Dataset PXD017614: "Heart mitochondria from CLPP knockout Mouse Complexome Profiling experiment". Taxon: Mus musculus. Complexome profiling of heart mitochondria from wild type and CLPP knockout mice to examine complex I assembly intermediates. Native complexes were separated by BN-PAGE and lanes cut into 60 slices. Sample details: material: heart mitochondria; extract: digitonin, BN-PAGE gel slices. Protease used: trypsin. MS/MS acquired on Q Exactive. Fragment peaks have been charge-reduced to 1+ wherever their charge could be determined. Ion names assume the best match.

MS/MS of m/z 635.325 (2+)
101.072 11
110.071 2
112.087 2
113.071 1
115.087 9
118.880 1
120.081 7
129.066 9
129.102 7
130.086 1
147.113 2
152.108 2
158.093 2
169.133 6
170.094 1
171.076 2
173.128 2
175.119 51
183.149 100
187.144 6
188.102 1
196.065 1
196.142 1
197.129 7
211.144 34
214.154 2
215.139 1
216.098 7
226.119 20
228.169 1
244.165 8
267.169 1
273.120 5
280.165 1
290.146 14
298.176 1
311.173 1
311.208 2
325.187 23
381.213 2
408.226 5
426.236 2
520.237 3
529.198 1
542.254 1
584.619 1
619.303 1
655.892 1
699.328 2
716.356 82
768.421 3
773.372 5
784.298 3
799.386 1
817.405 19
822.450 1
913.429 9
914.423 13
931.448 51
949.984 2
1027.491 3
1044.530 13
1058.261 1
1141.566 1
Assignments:
  175.119 y1
  290.146 y2
  520.237 y4
  619.303 y5
  716.356 y6
  817.405 y7
  931.448 y8
  1044.530 y9
  129.066 b2
  226.119 b3
  158.093 y1-NH3
  273.120 y2-NH3
  699.328 y6-NH3
  914.423 y8-NH3
  101.072 a2
  169.133 int PV-CO
  183.149 int PL-CO
  188.102 int NT-CO
  197.129 int PV
  211.144 int PL
  216.098 int NT
  280.165 int TPV-H2O
  298.176 int TPV
  325.187 int PLN
  426.236 int PLNT
  112.087 imm(R-NH3)
Best candidate: GAPLNTPVTEDR, very high
Modifications: none | Formula: C53H88N16O20 | Monoisotopic mass: 1268.6361 Da | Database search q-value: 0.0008 | Species: Mus musculus | Precursor neutral mass: 1268.635 Da | Stretches of unproven order: G1-A2, T9-E10